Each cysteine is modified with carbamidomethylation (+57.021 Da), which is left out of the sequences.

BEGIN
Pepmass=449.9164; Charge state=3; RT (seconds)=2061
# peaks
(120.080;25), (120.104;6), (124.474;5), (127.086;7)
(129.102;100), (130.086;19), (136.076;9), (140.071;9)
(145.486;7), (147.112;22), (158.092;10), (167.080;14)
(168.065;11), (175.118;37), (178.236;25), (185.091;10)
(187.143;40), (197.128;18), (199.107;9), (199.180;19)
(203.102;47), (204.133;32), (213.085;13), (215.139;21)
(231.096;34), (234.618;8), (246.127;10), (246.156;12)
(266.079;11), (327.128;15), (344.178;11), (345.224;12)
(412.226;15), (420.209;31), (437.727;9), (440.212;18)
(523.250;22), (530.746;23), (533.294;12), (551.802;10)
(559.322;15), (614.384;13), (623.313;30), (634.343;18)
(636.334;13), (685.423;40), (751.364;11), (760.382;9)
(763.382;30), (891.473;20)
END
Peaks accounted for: 147.112 y1 | 204.133 y2 | 420.209 y4 | 533.294 y5 | 634.343 y6 | 763.382 y7 | 891.473 y8 | 559.322 y10++ | 231.096 b2 | 344.178 b3 | 129.102 y1-H2O | 130.086 y1-NH3 | 437.727 y8-NH3++ | 213.085 b2-H2O | 203.102 a2
Assignment: TELLKETISEGK
Assignment confidence: 99%
Competing matches: none found
Modified residues: none | Monoisotopic mass: 1346.7293 Da | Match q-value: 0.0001 | Protein match: Myelin-oligodendrocyte glycoprotein (Mog, Q61885) | Measured neutral mass: 1346.727 Da | Order not shown by the fragments: T1-E2, S9-E10

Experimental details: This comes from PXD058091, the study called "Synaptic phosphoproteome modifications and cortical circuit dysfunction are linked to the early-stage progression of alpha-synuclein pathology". Organism(s): Mus musculus. Sample conditions: strain: C57; material: sensorimotor cortex homogenate; treatment: alpha-synuclein preformed fibrils; time: 3 months post-injection; extract: phosphopeptide enrichment (PolyMAC). Peptides were generated by digestion with trypsin. Measured on Orbitrap Fusion Lumos (HCD).